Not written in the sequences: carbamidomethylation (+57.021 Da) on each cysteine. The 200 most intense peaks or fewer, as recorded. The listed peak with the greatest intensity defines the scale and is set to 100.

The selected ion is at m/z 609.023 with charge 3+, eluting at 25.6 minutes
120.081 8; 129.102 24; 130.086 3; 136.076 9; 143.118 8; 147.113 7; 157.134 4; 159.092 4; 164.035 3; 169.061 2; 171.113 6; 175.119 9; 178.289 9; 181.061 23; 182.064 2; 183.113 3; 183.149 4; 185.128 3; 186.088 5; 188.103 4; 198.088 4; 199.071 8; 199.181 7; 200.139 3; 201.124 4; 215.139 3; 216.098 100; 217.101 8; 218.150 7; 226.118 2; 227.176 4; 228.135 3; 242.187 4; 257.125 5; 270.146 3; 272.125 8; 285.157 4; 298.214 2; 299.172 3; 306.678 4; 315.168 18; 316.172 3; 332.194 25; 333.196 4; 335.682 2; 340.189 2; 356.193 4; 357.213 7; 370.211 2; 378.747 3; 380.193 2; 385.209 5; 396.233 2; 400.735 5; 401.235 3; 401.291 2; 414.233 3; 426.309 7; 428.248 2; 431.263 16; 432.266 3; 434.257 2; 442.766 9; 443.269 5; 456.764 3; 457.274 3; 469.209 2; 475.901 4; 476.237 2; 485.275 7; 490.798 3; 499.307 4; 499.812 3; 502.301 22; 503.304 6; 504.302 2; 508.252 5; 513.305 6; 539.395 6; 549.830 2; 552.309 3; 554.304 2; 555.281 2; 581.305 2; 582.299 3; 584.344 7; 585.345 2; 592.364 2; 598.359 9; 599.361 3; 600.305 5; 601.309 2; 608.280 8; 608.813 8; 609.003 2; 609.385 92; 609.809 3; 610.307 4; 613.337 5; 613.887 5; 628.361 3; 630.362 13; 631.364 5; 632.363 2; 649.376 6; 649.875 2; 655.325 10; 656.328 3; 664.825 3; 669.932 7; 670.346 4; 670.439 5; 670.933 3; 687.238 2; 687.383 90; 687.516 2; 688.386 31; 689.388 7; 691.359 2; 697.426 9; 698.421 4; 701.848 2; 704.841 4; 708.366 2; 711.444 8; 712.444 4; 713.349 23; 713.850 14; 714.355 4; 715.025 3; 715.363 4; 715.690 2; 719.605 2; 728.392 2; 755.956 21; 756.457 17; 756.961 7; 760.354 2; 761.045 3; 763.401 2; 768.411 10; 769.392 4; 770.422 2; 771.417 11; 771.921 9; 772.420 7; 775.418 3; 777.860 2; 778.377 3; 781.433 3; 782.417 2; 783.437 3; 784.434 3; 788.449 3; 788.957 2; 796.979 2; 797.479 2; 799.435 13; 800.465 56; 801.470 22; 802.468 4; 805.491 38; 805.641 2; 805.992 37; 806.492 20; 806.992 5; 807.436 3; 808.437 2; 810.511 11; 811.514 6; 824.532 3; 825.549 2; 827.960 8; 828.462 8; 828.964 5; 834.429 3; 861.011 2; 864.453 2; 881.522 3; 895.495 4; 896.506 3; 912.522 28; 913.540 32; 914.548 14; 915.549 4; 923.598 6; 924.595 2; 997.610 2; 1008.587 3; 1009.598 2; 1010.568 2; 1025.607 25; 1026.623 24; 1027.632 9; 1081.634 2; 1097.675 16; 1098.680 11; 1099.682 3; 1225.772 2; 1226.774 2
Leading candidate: SQVGDLKALILGQAVNAK
Estimated probability: 99%
Next best: none
PTMs: none; Theoretical neutral mass: 1824.0469 Da; Share of listed intensity explained: 65%; Cleavages seen: 15 of 17; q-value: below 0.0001; Organism: Mus musculus; Observed mass: 1824.047 Da; Stretches of unproven order: S1-Q2, G4-D5
Assigned peaks:
- y1, 147.113
- y2, 218.150
- y3, 332.194
- y4, 431.263
- y5, 502.301
- y6, 630.362
- y7, 687.383
- y8, 800.465
- y8 2+, 400.735
- y9, 913.540
- y9 2+, 457.274
- y10, 1026.623
- y11, 1097.675
- y12, 1225.772
- y13 2+, 669.932
- y15 2+, 755.956
- y15 3+, 504.302
- y16 2+, 805.491
- b2, 216.098
- b3, 315.168
- b6, 600.305
- b7, 728.392
- b8, 799.435
- b9, 912.522
- b9 2+, 456.764
- b10, 1025.607
- b10 2+, 513.305
- b12 2+, 598.359
- y1-H2O, 129.102
- y1-NH3, 130.086
- y2-H2O, 200.139
- y2-NH3, 201.124
- y4-NH3, 414.233
- y5-NH3, 485.275
- y6-NH3, 613.337
- y7-NH3, 670.346
- y7-NH3 2+, 335.682
- y8-NH3, 783.437
- y16-NH3 2+, 796.979
- y17-NH3 2+, 861.011
- b2-H2O, 198.088
- b2-NH3, 199.071
- b5-H2O, 469.209
- b6-H2O, 582.299
- b7-NH3 2+, 356.193
- b8-H2O, 781.433
- b8-NH3, 782.417
- b9-NH3, 895.495
- b10-NH3, 1008.587
- a2, 188.103
- a10, 997.610
- internal LG-CO, 143.118
- internal AL-CO, 157.134
- internal LG, 171.113
- internal AL, 185.128
- internal GQ, 186.088
- internal LI-CO, 199.181
- internal LI, 227.176
- internal QV, 228.135
- internal LK, 242.187
- internal GQA, 257.125
- internal VGD, 272.125
- internal QVG, 285.157
- internal ALI, 298.214
- internal LGQ, 299.172
- internal DLK, 357.213
- internal LGQA, 370.211
- internal VGDL, 385.209
- internal LKAL, 426.309
- b2 M+1, 217.101
- b3 M+1, 316.172
- y3 M+1, 333.196
- y8 2+ M+1, 401.235
- y4 M+1, 432.266
- y5 M+1, 503.304
- b6 M+1, 601.309
- y6 M+1, 631.364
- y6 M+2, 632.363
- y13 2+ M+1, 670.439
- y7 M+1, 688.386
- y7 M+2, 689.388
- y15 2+ M+1, 756.457
- y15 2+ M+2, 756.961
- y8-NH3 M+1, 784.434
- y16-NH3 2+ M+1, 797.479
- y8 M+1, 801.470
- y8 M+2, 802.468
- y16 2+ M+1, 805.992
- y16 2+ M+2, 806.492
- y16 2+ M+3, 806.992
- b9-NH3 M+1, 896.506
- y9 M+1, 914.548
- y9 M+2, 915.549
- b10-NH3 M+1, 1009.598
- y10 M+1, 1027.632
- y11 M+1, 1098.680
- y11 M+2, 1099.682
- y12 M+1, 1226.774

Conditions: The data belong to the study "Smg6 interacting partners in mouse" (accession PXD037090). The biological source of the sample is Mus musculus. Proteolytic enzyme: trypsin. Instrument = LTQ Orbitrap Elite; fragmentation = HCD.